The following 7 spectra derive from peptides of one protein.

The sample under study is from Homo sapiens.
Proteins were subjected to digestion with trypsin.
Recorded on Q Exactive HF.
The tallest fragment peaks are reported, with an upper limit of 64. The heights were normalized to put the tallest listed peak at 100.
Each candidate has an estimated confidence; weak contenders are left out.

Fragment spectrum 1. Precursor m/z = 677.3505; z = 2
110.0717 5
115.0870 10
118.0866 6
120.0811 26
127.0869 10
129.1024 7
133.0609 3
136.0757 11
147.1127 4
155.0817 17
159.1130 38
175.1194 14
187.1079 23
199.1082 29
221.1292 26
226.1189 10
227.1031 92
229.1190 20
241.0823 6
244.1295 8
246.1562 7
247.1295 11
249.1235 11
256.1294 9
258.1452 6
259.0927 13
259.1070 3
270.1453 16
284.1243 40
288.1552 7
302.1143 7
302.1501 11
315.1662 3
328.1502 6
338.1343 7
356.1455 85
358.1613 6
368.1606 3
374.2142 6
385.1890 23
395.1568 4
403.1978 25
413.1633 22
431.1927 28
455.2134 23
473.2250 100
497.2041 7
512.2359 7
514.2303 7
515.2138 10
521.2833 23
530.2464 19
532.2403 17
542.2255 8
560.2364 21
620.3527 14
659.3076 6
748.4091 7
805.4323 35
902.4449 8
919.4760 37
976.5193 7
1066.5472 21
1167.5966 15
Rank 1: SVTFNGQVFQAR
Chance of being right: 99%
Assigned peaks:
110.0717 5 ?
115.0870 10 ?
118.0866 6 ?
120.0811 26 immonium F
127.0869 10 ?
129.1024 7 ?
133.0609 3 ?
136.0757 11 ?
147.1127 4 ?
155.0817 17 ?
159.1130 38 a2+
175.1194 14 y1+
187.1079 23 b2+
199.1082 29 ?
221.1292 26 ?
226.1189 10 ?
227.1031 92 ?
229.1190 20 ?
241.0823 6 ?
244.1295 8 ?
246.1562 7 y2+
247.1295 11 ?
249.1235 11 ?
256.1294 9 ?
258.1452 6 ?
259.0927 13 ?
259.1070 3 ?
270.1453 16 b3-H2O+
284.1243 40 ?
288.1552 7 b3+
302.1143 7 ?
302.1501 11 ?
315.1662 3 ?
328.1502 6 ?
338.1343 7 ?
356.1455 85 ?
358.1613 6 ?
368.1606 3 ?
374.2142 6 y3+
385.1890 23 ?
395.1568 4 ?
403.1978 25 ?
413.1633 22 ?
431.1927 28 ?
455.2134 23 ?
473.2250 100 ?
497.2041 7 ?
512.2359 7 ?
514.2303 7 ?
515.2138 10 ?
521.2833 23 y4+
530.2464 19 ?
532.2403 17 b5-NH3+
542.2255 8 ?
560.2364 21 ?
620.3527 14 y5+
659.3076 6 ?
748.4091 7 y6+
805.4323 35 y7+
902.4449 8 y8-NH3+
919.4760 37 y8+
976.5193 7 ?
1066.5472 21 y9+
1167.5966 15 y10+

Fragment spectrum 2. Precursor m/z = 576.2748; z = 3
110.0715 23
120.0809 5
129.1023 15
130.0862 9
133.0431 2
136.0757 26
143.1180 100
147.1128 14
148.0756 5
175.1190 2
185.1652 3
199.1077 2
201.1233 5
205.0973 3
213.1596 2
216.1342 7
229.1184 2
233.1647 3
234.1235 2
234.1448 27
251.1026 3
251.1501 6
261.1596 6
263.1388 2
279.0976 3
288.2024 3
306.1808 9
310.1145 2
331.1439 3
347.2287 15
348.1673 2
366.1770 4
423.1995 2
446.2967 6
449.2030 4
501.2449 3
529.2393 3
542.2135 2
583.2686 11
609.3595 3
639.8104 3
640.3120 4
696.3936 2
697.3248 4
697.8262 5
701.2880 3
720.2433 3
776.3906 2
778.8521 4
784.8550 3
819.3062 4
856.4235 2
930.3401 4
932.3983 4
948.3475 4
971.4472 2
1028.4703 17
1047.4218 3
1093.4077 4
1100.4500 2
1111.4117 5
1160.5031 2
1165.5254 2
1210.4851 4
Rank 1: (cam)-LYDLHGDC(cam)SYVLSK
Chance of being right: 85%
Assigned peaks:
110.0715 23 immonium H
120.0809 5 ?
129.1023 15 y1-H2O+
130.0862 9 y1-NH3+
133.0431 2 immonium C(cam)
136.0757 26 immonium Y
143.1180 100 a1+
147.1128 14 y1+
148.0756 5 ?
175.1190 2 ?
185.1652 3 internal VL-CO
199.1077 2 ?
201.1233 5 internal LS
205.0973 3 ?
213.1596 2 internal VL
216.1342 7 y2-H2O+
229.1184 2 internal DL
233.1647 3 ?
234.1235 2 ?
234.1448 27 y2+
251.1026 3 internal SY
251.1501 6 internal LH
261.1596 6 ?
263.1388 2 internal YV
279.0976 3 internal YD
288.2024 3 ?
306.1808 9 a2+
310.1145 2 internal HGD
331.1439 3 ?
347.2287 15 y3+
348.1673 2 ?
366.1770 4 internal DLH
423.1995 2 internal DLHG
446.2967 6 y4+
449.2030 4 b3+
501.2449 3 ?
529.2393 3 internal YDLH
542.2135 2 ?
583.2686 11 y10++
609.3595 3 y5+
639.8104 3 y11++
640.3120 4 y11++ isotope
696.3936 2 y6+
697.3248 4 y12++
697.8262 5 y12++ isotope
701.2880 3 ?
720.2433 3 ?
776.3906 2 ?
778.8521 4 y13++
784.8550 3 ?
819.3062 4 ?
856.4235 2 y7+
930.3401 4 ?
932.3983 4 ?
948.3475 4 ?
971.4472 2 y8+
1028.4703 17 y9+
1047.4218 3 ?
1093.4077 4 ?
1100.4500 2 b9-H2O+
1111.4117 5 ?
1160.5031 2 ?
1165.5254 2 y10+
1210.4851 4 ?

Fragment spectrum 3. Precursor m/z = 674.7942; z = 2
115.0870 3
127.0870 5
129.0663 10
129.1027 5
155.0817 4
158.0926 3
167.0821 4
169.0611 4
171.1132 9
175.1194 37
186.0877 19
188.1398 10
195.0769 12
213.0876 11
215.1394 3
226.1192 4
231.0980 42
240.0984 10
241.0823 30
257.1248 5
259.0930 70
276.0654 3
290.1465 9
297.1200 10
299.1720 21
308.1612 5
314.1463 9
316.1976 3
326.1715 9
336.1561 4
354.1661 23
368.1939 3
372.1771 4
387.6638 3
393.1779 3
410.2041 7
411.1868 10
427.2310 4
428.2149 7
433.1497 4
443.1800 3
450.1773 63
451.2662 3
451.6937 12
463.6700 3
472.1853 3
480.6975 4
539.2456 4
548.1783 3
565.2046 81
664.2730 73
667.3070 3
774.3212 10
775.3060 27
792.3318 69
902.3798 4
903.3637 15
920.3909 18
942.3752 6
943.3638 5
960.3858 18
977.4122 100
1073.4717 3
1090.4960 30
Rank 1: EELGQQVDC(cam)DR
Chance of being right: 99%
Assigned peaks:
115.0870 3 ?
127.0870 5 ?
129.0663 10 ?
129.1027 5 ?
155.0817 4 ?
158.0926 3 y1-NH3+
167.0821 4 ?
169.0611 4 ?
171.1132 9 internal LG
175.1194 37 y1+
186.0877 19 internal GQ
188.1398 10 ?
195.0769 12 ?
213.0876 11 ?
215.1394 3 ?
226.1192 4 ?
231.0980 42 a2+
240.0984 10 ?
241.0823 30 b2-H2O+
257.1248 5 internal QQ
259.0930 70 b2+
276.0654 3 internal DC(cam)
290.1465 9 y2+
297.1200 10 ?
299.1720 21 internal LGQ
308.1612 5 ?
314.1463 9 internal GQQ
316.1976 3 ?
326.1715 9 ?
336.1561 4 ?
354.1661 23 b3-H2O+
368.1939 3 ?
372.1771 4 b3+
387.6638 3 y6-H2O++
393.1779 3 ?
410.2041 7 ?
411.1868 10 b4-H2O+
427.2310 4 internal LGQQ
428.2149 7 internal ELGQ
433.1497 4 y3-NH3+
443.1800 3 ?
450.1773 63 y3+
451.2662 3 ?
451.6937 12 y7-H2O++
463.6700 3 ?
472.1853 3 ?
480.6975 4 y8-NH3++
539.2456 4 b5-H2O+
548.1783 3 y4-NH3+
565.2046 81 y4+
664.2730 73 y5+
667.3070 3 b6-H2O+
774.3212 10 y6-H2O+
775.3060 27 y6-NH3+
792.3318 69 y6+
902.3798 4 y7-H2O+
903.3637 15 y7-NH3+
920.3909 18 y7+
942.3752 6 ?
943.3638 5 ?
960.3858 18 y8-NH3+
977.4122 100 y8+
1073.4717 3 y9-NH3+
1090.4960 30 y9+

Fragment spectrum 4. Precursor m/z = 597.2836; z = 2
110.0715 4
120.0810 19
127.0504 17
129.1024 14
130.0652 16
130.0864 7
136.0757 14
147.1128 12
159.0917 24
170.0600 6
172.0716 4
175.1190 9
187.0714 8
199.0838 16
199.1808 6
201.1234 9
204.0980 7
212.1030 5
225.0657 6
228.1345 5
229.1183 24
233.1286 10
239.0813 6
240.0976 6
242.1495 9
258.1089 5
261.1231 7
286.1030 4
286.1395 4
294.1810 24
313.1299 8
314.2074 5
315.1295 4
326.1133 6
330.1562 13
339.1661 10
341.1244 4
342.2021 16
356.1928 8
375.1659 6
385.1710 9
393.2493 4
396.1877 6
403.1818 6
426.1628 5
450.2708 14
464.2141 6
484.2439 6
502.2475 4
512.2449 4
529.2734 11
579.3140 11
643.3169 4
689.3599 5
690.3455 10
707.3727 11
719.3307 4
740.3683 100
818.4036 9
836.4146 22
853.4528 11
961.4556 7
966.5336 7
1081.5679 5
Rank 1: (cam)-NWEQEGVFK
Chance of being right: 90%
Assigned peaks:
110.0715 4 ?
120.0810 19 immonium F
127.0504 17 ?
129.1024 14 y1-H2O+
130.0652 16 ?
130.0864 7 y1-NH3+
136.0757 14 ?
147.1128 12 y1+
159.0917 24 immonium W
170.0600 6 ?
172.0716 4 b1+
175.1190 9 ?
187.0714 8 ?
199.0838 16 ?
199.1808 6 ?
201.1234 9 ?
204.0980 7 ?
212.1030 5 ?
225.0657 6 ?
228.1345 5 ?
229.1183 24 ?
233.1286 10 ?
239.0813 6 ?
240.0976 6 ?
242.1495 9 ?
258.1089 5 ?
261.1231 7 ?
286.1030 4 ?
286.1395 4 internal EGV
294.1810 24 y2+
313.1299 8 ?
314.2074 5 ?
315.1295 4 internal QEG
326.1133 6 ?
330.1562 13 a2+
339.1661 10 ?
341.1244 4 b2-NH3+
342.2021 16 ?
356.1928 8 ?
375.1659 6 ?
385.1710 9 ?
393.2493 4 y3+
396.1877 6 ?
403.1818 6 ?
426.1628 5 ?
450.2708 14 y4+
464.2141 6 ?
484.2439 6 ?
502.2475 4 ?
512.2449 4 ?
529.2734 11 ?
579.3140 11 y5+
643.3169 4 ?
689.3599 5 y6-H2O+
690.3455 10 y6-NH3+
707.3727 11 y6+
719.3307 4 ?
740.3683 100 ?
818.4036 9 y7-H2O+
836.4146 22 y7+
853.4528 11 ?
961.4556 7 ?
966.5336 7 ?
1081.5679 5 ?

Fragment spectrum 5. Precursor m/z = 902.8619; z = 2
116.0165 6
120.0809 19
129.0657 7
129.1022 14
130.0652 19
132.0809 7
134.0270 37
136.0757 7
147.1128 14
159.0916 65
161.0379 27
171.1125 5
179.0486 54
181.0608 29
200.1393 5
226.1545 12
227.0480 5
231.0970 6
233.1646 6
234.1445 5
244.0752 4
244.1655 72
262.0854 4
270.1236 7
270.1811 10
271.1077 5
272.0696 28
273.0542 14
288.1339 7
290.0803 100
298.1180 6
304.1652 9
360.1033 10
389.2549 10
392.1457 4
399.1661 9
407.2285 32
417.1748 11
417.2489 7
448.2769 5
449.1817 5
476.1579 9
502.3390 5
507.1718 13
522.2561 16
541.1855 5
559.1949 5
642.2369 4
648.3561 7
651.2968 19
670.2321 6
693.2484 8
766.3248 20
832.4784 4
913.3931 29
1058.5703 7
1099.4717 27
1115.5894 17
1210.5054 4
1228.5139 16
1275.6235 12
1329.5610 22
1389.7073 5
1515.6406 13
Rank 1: C(cam)Q(deam)WTEWFDEDYPK
Chance of being right: 99%
Assigned peaks:
116.0165 6 ?
120.0809 19 immonium F
129.0657 7 ?
129.1022 14 y1-H2O+
130.0652 19 ?
132.0809 7 ?
134.0270 37 ?
136.0757 7 immonium Y
147.1128 14 y1+
159.0916 65 immonium W
161.0379 27 ?
171.1125 5 ?
179.0486 54 ?
181.0608 29 ?
200.1393 5 ?
226.1545 12 y2-H2O+
227.0480 5 ?
231.0970 6 internal TE
233.1646 6 ?
234.1445 5 ?
244.0752 4 ?
244.1655 72 y2+
262.0854 4 a2+
270.1236 7 internal WT-H2O
270.1811 10 ?
271.1077 5 ?
272.0696 28 b2-H2O+
273.0542 14 b2-NH3+
288.1339 7 internal WT
290.0803 100 b2+
298.1180 6 ?
304.1652 9 ?
360.1033 10 internal DED
389.2549 10 ?
392.1457 4 internal FDE
399.1661 9 internal Q(deam)WT-H2O
407.2285 32 y3+
417.1748 11 internal Q(deam)WT
417.2489 7 ?
448.2769 5 ?
449.1817 5 internal WFD
476.1579 9 b3+
502.3390 5 ?
507.1718 13 internal FDED
522.2561 16 y4+
541.1855 5 ?
559.1949 5 b4-H2O+
642.2369 4 ?
648.3561 7 ?
651.2968 19 y5+
670.2321 6 ?
693.2484 8 ?
766.3248 20 y6+
832.4784 4 ?
913.3931 29 y7+
1058.5703 7 ?
1099.4717 27 y8+
1115.5894 17 ?
1210.5054 4 y9-H2O+
1228.5139 16 y9+
1275.6235 12 ?
1329.5610 22 y10+
1389.7073 5 ?
1515.6406 13 y11+

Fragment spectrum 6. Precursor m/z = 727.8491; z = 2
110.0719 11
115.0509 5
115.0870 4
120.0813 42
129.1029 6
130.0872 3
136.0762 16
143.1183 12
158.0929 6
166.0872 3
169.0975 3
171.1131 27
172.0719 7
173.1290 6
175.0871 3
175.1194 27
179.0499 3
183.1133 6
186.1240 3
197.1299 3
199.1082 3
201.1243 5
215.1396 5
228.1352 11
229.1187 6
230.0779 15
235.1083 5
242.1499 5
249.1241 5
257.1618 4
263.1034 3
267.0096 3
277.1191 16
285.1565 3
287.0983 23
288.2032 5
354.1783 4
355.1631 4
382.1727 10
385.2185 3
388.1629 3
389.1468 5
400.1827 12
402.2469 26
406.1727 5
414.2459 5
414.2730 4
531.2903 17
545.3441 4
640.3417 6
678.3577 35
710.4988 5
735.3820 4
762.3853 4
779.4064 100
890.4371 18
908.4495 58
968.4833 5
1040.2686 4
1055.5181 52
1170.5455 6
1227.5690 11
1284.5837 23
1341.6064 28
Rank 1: LGGGDFETFENLR
Chance of being right: 99%
Assigned peaks:
110.0719 11 ?
115.0509 5 internal GG
115.0870 4 ?
120.0813 42 immonium F
129.1029 6 ?
130.0872 3 ?
136.0762 16 ?
143.1183 12 a2+
158.0929 6 y1-NH3+
166.0872 3 ?
169.0975 3 ?
171.1131 27 b2+
172.0719 7 internal GGG
173.1290 6 ?
175.0871 3 ?
175.1194 27 y1+
179.0499 3 ?
183.1133 6 ?
186.1240 3 ?
197.1299 3 ?
199.1082 3 ?
201.1243 5 ?
215.1396 5 ?
228.1352 11 b3+
229.1187 6 ?
230.0779 15 internal GGD
235.1083 5 internal DF-CO
242.1499 5 ?
249.1241 5 internal TF
257.1618 4 a4+
263.1034 3 internal DF
267.0096 3 ?
277.1191 16 internal FE
285.1565 3 b4+
287.0983 23 internal GGGD
288.2032 5 y2+
354.1783 4 ?
355.1631 4 ?
382.1727 10 b5-H2O+
385.2185 3 y3-NH3+
388.1629 3 ?
389.1468 5 ?
400.1827 12 b5+
402.2469 26 y3+
406.1727 5 ?
414.2459 5 ?
414.2730 4 ?
531.2903 17 y4+
545.3441 4 ?
640.3417 6 ?
678.3577 35 y5+
710.4988 5 ?
735.3820 4 ?
762.3853 4 y6-NH3+
779.4064 100 y6+
890.4371 18 y7-H2O+
908.4495 58 y7+
968.4833 5 ?
1040.2686 4 ?
1055.5181 52 y8+
1170.5455 6 y9+
1227.5690 11 y10+
1284.5837 23 y11+
1341.6064 28 y12+

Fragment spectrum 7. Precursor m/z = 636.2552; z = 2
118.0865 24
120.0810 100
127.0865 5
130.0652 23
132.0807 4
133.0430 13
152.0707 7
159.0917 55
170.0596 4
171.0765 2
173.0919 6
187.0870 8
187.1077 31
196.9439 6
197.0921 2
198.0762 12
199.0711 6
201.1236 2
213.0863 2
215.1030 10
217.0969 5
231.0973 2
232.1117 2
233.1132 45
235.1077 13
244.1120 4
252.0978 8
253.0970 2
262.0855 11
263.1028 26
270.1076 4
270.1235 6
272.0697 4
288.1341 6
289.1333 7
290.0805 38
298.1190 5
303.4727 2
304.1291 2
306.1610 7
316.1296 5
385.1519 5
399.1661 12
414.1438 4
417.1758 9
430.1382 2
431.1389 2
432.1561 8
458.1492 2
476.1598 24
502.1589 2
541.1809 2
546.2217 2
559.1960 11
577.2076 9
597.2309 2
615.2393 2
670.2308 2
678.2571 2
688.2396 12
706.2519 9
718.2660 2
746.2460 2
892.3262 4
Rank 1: C(cam)EWTEWFDV
Chance of being right: 99%
Assigned peaks:
118.0865 24 y1+
120.0810 100 immonium F
127.0865 5 ?
130.0652 23 ?
132.0807 4 ?
133.0430 13 a1+
152.0707 7 ?
159.0917 55 immonium W
170.0596 4 ?
171.0765 2 ?
173.0919 6 ?
187.0870 8 ?
187.1077 31 ?
196.9439 6 ?
197.0921 2 ?
198.0762 12 ?
199.0711 6 ?
201.1236 2 ?
213.0863 2 internal TE-H2O
215.1030 10 y2-H2O+
217.0969 5 ?
231.0973 2 internal TE
232.1117 2 ?
233.1132 45 y2+
235.1077 13 internal FD-CO
244.1120 4 ?
252.0978 8 ?
253.0970 2 ?
262.0855 11 a2+
263.1028 26 internal FD
270.1076 4 ?
270.1235 6 internal WT-H2O
272.0697 4 b2-H2O+
288.1341 6 internal WT
289.1333 7 ?
290.0805 38 b2+
298.1190 5 internal EW-H2O
303.4727 2 ?
304.1291 2 ?
306.1610 7 ?
316.1296 5 internal EW
385.1519 5 ?
399.1661 12 internal EWT-H2O
414.1438 4 ?
417.1758 9 internal EWT
430.1382 2 ?
431.1389 2 ?
432.1561 8 ?
458.1492 2 b3-H2O+
476.1598 24 b3+
502.1589 2 ?
541.1809 2 ?
546.2217 2 internal EWTE
559.1960 11 b4-H2O+
577.2076 9 b4+
597.2309 2 ?
615.2393 2 ?
670.2308 2 ?
678.2571 2 a5+
688.2396 12 b5-H2O+
706.2519 9 b5+
718.2660 2 ?
746.2460 2 ?
892.3262 4 b6+

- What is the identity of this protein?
  Mucin-5B (MUC5B, Q9HC84).